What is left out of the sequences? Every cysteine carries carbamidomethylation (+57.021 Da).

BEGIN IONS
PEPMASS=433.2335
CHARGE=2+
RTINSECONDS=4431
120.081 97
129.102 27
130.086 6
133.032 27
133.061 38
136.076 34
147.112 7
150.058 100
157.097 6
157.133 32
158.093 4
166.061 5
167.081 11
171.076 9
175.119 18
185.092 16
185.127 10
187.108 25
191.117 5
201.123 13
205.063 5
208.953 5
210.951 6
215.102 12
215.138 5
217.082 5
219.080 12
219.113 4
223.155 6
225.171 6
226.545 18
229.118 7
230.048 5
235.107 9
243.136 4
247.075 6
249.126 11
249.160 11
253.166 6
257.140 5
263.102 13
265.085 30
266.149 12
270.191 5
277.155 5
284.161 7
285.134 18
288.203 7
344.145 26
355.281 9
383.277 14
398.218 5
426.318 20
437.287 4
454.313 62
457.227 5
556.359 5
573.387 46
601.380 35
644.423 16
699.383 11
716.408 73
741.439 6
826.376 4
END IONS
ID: RLLAFDM
Estimated confidence: 0.95
Modifications: none | Monoisotopic mass: 864.4528 Da | Precursor error: -0.4 ppm | Explained intensity: 55% | Bonds covered: 5 of 6 | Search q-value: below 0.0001 | Protein: Phosphoglycerate dehydrogenase-like oxidoreductase (Ferpe_0341, H9UAD9) | Species: Fervidobacterium pennivorans | Precursor neutral mass: 864.452 Da | Order not fixed by the main ion series: R1-L2
What each peak is: 120.08 is imm F, 150.06 is y1, 157.13 is internal LA-CO, 185.13 is internal LA, 191.12 is internal AF-CO, 219.11 is internal AF, 235.11 is internal FD-CO, 247.08 is y2-H2O, 253.17 is b2-NH3, 263.10 is internal FD, 265.09 is y2, 270.19 is b2, 355.28 is a3, 383.28 is b3, 426.32 is a4, 437.29 is b4-NH3, 454.31 is b4, 573.39 is a5, 601.38 is b5, 699.38 is b6-NH3, 716.41 is b6

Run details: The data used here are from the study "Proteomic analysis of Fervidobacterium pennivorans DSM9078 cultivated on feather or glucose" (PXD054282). The specimen is from Fervidobacterium pennivorans DSM 9078. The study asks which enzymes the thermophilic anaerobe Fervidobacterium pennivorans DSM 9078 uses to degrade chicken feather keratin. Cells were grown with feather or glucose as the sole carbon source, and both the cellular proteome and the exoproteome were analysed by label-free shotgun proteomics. Protease used: trypsin. The measurements were made on Orbitrap Exploris 480.